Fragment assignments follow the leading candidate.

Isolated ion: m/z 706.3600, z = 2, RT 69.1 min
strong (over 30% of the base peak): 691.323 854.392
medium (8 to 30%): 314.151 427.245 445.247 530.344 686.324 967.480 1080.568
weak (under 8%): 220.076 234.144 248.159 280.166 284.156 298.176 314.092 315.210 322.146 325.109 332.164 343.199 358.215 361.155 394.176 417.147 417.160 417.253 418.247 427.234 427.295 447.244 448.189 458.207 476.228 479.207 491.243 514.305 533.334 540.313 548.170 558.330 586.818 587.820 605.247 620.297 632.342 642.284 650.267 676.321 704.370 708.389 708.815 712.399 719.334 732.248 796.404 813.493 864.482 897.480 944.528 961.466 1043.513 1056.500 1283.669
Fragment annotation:
491.243	y(5)+
620.297	y(6)+ +E
691.323	y(7)+ +A
854.392	y(8)+ +Y
967.480	y(9)+ +I
1080.568	y(10)+ +L
332.164	b(3)+ +MSI
445.247	b(4)+ +L
558.330	b(5)+ +I
314.151	b(3)-H2O+
427.234	b(4)-H2O+
540.313	b(5)-H2O+
417.253	a(4)+
417.160	int(ESAE)
Hits:
  MSILIYAESAEGK 0.99
PTMs: none | Chemical formula: C62H102N14O21S | Precursor mass error: -0.7 ppm | Bonds covered: 6 of 12 | Measured neutral mass: 1410.705 Da | Order not shown by the fragments: M1-I3, S9-K13

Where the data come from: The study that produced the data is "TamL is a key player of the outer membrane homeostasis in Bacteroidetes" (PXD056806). The sample comes from Flavobacterium johnsoniae. The protease used was trypsin. Analysis was carried out on timsTOF Pro.